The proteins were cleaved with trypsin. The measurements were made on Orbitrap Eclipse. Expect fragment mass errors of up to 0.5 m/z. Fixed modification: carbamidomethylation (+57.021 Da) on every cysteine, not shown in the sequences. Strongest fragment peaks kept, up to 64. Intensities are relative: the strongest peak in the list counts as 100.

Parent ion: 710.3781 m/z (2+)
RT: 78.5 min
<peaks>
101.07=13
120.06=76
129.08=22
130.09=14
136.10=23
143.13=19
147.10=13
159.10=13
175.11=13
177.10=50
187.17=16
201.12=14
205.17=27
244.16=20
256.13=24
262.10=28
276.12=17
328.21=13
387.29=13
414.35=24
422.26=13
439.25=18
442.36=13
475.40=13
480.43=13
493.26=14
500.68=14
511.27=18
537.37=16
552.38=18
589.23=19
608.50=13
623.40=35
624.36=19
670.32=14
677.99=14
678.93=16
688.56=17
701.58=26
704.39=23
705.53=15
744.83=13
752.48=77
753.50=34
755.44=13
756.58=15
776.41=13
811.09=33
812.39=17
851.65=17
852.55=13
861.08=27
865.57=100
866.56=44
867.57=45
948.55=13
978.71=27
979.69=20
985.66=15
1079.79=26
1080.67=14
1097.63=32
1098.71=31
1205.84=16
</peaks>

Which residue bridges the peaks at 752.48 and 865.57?
Gap 113.09: leucine or isoleucine (L/I), residue mass 113.08.

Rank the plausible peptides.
{"GEGPTLIEALTYR": "near certain"}

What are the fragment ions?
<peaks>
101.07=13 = none
120.06=76 = none
129.08=22 = none
130.09=14 = none
136.10=23 = Imm-Y
143.13=19 = none
147.10=13 = none
159.10=13 = a2
175.11=13 = y1
177.10=50 = none
187.17=16 = b2
201.12=14 = none
205.17=27 = none
244.16=20 = b3
256.13=24 = none
262.10=28 = none
276.12=17 = none
328.21=13 = none
387.29=13 = none
414.35=24 = a5
422.26=13 = y3-NH3
439.25=18 = y3
442.36=13 = b5
475.40=13 = none
480.43=13 = none
493.26=14 = none
500.68=14 = none
511.27=18 = none
537.37=16 = b6-H2O
552.38=18 = y4
589.23=19 = none
608.50=13 = none
623.40=35 = y5
624.36=19 = y5 13C
670.32=14 = none
677.99=14 = none
678.93=16 = none
688.56=17 = none
701.58=26 = p-H2O 2+
704.39=23 = none
705.53=15 = none
744.83=13 = none
752.48=77 = y6
753.50=34 = y6 13C
755.44=13 = none
756.58=15 = none
776.41=13 = none
811.09=33 = none
812.39=17 = none
851.65=17 = none
852.55=13 = none
861.08=27 = none
865.57=100 = y7
866.56=44 = y7 13C
867.57=45 = none
948.55=13 = none
978.71=27 = y8
979.69=20 = y8 13C
985.66=15 = none
1079.79=26 = y9
1080.67=14 = y9 13C
1097.63=32 = none
1098.71=31 = none
1205.84=16 = none
</peaks>